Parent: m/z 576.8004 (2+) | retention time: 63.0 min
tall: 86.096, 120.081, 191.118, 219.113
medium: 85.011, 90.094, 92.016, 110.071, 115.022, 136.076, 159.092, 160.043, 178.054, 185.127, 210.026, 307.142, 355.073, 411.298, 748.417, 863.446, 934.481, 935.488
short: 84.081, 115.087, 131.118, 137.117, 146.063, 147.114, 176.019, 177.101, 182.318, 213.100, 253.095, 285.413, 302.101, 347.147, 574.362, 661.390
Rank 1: AFADSSYLLR(+10)
Match confidence: confident
Alternative assignments: none
Modified residues: a heavy SILAC label on R10
Molecular formula: C46[13C]6H79N9[15N]4O16
Precursor mass error: +1.0 ppm
Cleavages seen: 7 of 9
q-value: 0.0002
Protein match: Zinc finger protein 768 (ZNF768, Q9H5H4)
Residues: 325-334
Organism: Homo sapiens
Measured neutral mass: 1151.586 Da
Order not fixed by the main ion series: A1-F2
Identified fragments: 86.096 imm L/I; 120.081 imm F; 136.076 imm Y; 185.127 y1; 191.118 a2; 219.113 b2; 411.298 y3; 574.362 y4; 661.390 y5; 748.417 y6; 863.446 y7; 934.481 y8; 935.488 y8 iso1

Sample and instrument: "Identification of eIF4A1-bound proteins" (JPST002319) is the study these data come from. Sample origin: Homo sapiens. Digestion: trypsin. Which instrument? Q Exactive.